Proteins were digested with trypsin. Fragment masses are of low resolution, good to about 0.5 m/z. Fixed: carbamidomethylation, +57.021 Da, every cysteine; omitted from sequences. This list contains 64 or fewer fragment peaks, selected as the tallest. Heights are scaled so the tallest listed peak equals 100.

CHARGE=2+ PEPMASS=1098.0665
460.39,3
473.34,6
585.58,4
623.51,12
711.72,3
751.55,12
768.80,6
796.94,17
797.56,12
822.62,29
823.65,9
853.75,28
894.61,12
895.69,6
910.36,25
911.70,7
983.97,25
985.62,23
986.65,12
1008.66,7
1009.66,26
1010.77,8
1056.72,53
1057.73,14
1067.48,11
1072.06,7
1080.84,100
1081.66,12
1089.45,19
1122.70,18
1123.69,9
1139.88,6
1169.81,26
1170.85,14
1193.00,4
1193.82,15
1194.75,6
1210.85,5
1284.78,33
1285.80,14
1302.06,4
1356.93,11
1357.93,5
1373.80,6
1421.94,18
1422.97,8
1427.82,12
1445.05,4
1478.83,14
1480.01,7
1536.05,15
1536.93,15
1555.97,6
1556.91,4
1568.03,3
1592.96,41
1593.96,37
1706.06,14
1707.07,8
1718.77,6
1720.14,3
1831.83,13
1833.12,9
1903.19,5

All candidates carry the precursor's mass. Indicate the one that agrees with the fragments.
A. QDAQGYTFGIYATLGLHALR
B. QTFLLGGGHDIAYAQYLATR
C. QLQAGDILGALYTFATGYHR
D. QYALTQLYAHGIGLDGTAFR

B
Matching b and y ions: 4 for A, 26 for B, 3 for C and 5 for D.

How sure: very strong, 99%
Peak labels:
y4 460.39
y5 623.51
y6 751.55
y7 822.62
y8 985.62
y9 1056.72
y10 1169.81
y11 1284.78
y12 1421.94
y12^2 711.72
y13 1478.83
y14 1536.05
y14^2 768.80
y15 1592.96
y15^2 796.94
y16 1706.06
y16^2 853.75
y17^2 910.36
y18^2 983.97
b9 911.70
b11 1139.88
b12 1210.85
b13 1373.80
b14 1445.05
b4-NH3 473.34
b9-NH3 894.61
b10-H2O 1008.66
b10-NH3 1009.66
b11-NH3 1122.70
b12-NH3 1193.82
b14-NH3 1427.82
b15-NH3 1555.97
b18-NH3 1903.19
prec-H2O^2 1089.45
y7 M+1 823.65
b9-NH3 M+1 895.69
y8 M+1 986.65
b10-NH3 M+1 1010.77
y9 M+1 1057.73
b11-NH3 M+1 1123.69
y10 M+1 1170.85
b12-NH3 M+1 1194.75
y11 M+1 1285.80
y12 M+1 1422.97
y13 M+1 1480.01
y14 M+1 1536.93
b15-NH3 M+1 1556.91
y15 M+1 1593.96
y16 M+1 1707.07